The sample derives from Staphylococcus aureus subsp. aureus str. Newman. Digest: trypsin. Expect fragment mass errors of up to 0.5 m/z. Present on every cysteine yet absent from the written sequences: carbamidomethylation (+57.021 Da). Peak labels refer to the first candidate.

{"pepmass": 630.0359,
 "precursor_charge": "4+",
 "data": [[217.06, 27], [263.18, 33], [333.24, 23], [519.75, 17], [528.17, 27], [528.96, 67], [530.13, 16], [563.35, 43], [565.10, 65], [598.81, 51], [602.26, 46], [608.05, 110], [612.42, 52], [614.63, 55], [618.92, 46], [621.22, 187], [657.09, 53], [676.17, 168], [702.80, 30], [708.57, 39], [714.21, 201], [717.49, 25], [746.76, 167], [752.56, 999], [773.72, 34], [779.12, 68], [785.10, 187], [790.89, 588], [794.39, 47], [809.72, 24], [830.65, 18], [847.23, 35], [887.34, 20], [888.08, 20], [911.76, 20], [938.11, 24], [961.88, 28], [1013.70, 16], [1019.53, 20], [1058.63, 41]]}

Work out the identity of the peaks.
  333.24 y3
  563.35 y10++
  773.72 y13++
  847.23 y14++
  565.10 y14+++
  911.76 y15++
  608.05 y15+++
  657.09 y16+++
  676.17 y17+++
  714.21 y18+++
  752.56 y19+++
  790.89 y20+++
  263.18 b2
  618.92 y11-H2O++
  746.76 y19-H2O+++ or y19-NH3+++
  785.10 y20-H2O+++ or y20-NH3+++

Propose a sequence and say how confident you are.
FDDNGFEFYKESLFKDSDGTR
Probability: 0.99